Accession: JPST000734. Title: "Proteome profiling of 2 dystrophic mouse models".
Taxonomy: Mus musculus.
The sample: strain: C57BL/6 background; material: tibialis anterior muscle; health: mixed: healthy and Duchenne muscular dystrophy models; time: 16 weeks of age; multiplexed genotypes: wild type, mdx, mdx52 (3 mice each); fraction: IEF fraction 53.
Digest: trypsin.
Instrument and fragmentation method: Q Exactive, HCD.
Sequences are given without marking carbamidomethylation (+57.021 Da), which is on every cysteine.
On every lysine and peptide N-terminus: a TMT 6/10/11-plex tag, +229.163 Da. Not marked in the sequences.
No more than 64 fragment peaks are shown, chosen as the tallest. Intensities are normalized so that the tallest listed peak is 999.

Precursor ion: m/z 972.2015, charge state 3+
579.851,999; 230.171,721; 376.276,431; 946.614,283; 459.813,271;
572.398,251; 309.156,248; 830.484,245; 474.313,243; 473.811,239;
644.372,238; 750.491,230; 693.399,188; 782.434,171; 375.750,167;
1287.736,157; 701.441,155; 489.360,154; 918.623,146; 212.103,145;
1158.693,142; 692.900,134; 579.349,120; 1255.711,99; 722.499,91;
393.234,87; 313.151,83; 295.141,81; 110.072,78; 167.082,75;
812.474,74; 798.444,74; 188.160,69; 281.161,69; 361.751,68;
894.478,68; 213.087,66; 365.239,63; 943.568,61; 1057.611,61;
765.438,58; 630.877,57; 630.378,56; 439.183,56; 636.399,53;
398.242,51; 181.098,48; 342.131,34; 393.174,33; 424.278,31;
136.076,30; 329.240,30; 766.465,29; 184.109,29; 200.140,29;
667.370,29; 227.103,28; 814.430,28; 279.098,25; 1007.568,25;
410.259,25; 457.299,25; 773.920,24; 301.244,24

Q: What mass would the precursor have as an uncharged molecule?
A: 2913.583 Da. Working: subtract the proton mass 1.00728 from the m/z, then multiply by 3.

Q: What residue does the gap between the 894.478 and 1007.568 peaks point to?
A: The spacing comes out at 113.090. That corresponds to leucine or isoleucine (L/I), residue mass 113.084.

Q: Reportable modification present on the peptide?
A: Yes. Reportable: oxidation on M17.

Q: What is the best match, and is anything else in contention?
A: YKPVPDEPPNPTNIEEM[Oxidation]LK (99%)

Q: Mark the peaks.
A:
mz,ion
136.08,imm. Y
184.11,internal-PN-CO
212.10,internal-PN
213.09,internal-PD
227.10,internal-EP
230.17,whole tag
295.14,internal-NPT-H2O
309.16,internal-PPN
313.15,internal-NPT
342.13,internal-PDE
365.24,a1
375.75,b2(2+)
376.28,y1
393.23,b1
424.28,b3(2+)
439.18,internal-PDEP
473.81,b4(2+)
474.31,b4(2+) isotope
489.36,y2
572.40,y3-CH4SO
579.85,b6(2+)
636.40,y3
644.37,b7(2+)
692.90,b8(2+)
693.40,b8(2+) isotope
701.44,y4-CH4SO
722.50,a2
750.49,b2
765.44,y4
782.43,y12-CH4SO(2+)
798.44,b10(2+)
814.43,y12(2+)
830.48,y5-CH4SO
894.48,y5
918.62,a4
943.57,y6-CH4SO
946.61,b4
1007.57,y6
1057.61,y7-CH4SO
1158.69,b6
1255.71,y9-CH4SO
1287.74,b7

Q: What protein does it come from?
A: Tropomodulin-4 (Tmod4, Q9JLH8), residues 170 to 188.

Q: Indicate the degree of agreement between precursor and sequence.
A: Computed m/z 972.1995, giving +2.1 ppm error.

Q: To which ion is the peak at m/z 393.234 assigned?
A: The m/z 393.234 peak is b1, meaning the first residue (Y), charge 1+.